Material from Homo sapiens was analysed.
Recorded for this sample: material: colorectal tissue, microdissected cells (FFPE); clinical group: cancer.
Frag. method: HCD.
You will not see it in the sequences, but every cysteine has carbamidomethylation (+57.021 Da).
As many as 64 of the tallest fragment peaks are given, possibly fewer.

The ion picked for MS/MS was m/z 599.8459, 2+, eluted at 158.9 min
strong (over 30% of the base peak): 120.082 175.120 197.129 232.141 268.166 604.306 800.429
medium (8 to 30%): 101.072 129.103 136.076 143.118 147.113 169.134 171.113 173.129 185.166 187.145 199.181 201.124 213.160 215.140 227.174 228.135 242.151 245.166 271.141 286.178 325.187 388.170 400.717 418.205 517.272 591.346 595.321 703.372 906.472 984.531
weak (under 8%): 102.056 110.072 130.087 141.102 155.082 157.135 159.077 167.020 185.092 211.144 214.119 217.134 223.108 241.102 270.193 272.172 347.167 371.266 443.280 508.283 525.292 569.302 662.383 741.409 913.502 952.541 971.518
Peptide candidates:
* LTALPVSVADGR: near certain, 99%
Mods: none
Molecular formula: C52H91N15O17
Calculated mass: 1197.6717 Da
Intensity explained: 52%
Neutral mass: 1197.677 Da
Order not shown by the fragments: L1-T2
Labelled peaks: 143.118 = internal-VA-28, 171.113 = internal-VA, 175.120 = y1, 187.145 = a2, 197.129 = b2-18, 211.144 = internal-LP, 215.140 = b2, 232.141 = y2, 268.166 = b3-18, 286.178 = b3, 347.167 = y3, 400.717 = y8(2+), 418.205 = y4, 517.272 = y5, 604.306 = y6, 703.372 = y7, 800.429 = y8, 913.502 = y9, 984.531 = y10